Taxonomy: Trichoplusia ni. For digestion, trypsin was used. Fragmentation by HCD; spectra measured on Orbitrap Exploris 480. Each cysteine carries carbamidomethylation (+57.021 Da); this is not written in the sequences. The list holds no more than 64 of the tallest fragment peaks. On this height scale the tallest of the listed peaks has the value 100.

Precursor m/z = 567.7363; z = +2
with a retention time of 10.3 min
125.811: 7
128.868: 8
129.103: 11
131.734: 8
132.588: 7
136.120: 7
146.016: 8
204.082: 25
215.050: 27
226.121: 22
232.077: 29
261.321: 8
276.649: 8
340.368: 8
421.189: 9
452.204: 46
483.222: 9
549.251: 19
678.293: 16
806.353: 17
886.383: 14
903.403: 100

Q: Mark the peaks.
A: 903.403 y7; 452.204 y7^2+; 232.077 b2; 204.082 a2; 226.121 int(PQ); 549.251 y4; 806.353 y6; 678.293 y5; 886.383 y7-NH3; 129.103 y1-H2O; 421.189 y3; 483.222 int(PQEQ)

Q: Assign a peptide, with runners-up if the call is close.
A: ACPQEQCNK [99%]

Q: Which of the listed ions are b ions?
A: b2.

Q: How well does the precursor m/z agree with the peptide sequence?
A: m/z (calc) = 567.7370; error = -1.2 ppm.

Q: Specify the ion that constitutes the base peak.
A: Identity of m/z 903.403: y7 - the last 7 residues (PQEQCNK), charge 1+.

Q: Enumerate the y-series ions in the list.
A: y3, y4, y5, y6 and y7.